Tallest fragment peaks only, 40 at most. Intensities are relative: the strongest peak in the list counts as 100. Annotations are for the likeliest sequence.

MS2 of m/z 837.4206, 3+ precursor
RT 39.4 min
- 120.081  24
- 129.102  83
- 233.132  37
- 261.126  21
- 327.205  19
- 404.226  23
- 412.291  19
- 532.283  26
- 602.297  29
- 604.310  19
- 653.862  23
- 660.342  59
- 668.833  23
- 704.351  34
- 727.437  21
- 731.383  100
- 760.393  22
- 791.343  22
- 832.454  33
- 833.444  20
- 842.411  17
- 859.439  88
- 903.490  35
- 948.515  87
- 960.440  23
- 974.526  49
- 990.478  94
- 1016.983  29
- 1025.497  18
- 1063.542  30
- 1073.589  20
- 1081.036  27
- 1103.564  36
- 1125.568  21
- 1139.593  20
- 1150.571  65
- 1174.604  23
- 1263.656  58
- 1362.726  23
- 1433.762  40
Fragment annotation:
y4 404.226
y5 +Q 532.283
y6 +Q 660.342
y7 +A 731.383
y8 +Q 859.439
y9 +M 990.478
y10 +L 1103.564
y11 +A 1174.604
y20(2+) 1125.568
b2 +M(ox)L 261.126
b5 +NNL 602.297
b10(2+) 604.310
b11(2+) +E 668.833
b12(2+) +A 704.351
y8-NH3 842.411
a2 233.132
F immonium 120.081
Proposed peptides: {"M(ox)LNNLTTKFQEALMQAQQTAGR": "near certain, 99%"}
PTMs: oxidation on M1
Elemental formula: C105H176N32O35S2
Monoisotopic mass: 2509.2417 Da
Precursor mass error: -0.7 ppm
Share of listed intensity explained: 46%
Bond coverage: 11 of 21
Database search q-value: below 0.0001
Protein match: Chaperone protein ClpB (clpB, B2UQD4)
Residues the ladder does not order: M1-L2, N3-L5, T6-Q10, T19-R22

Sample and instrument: Organism of origin: Akkermansia muciniphila ATCC BAA-835. Conditions of this sample: strain: MucT (ATCC BAA-835); material: cells; medium: basal medium; treatment: vehicle control; time: 21 h. Digested with trypsin. Instrument = Orbitrap Exploris 480; fragmentation = HCD.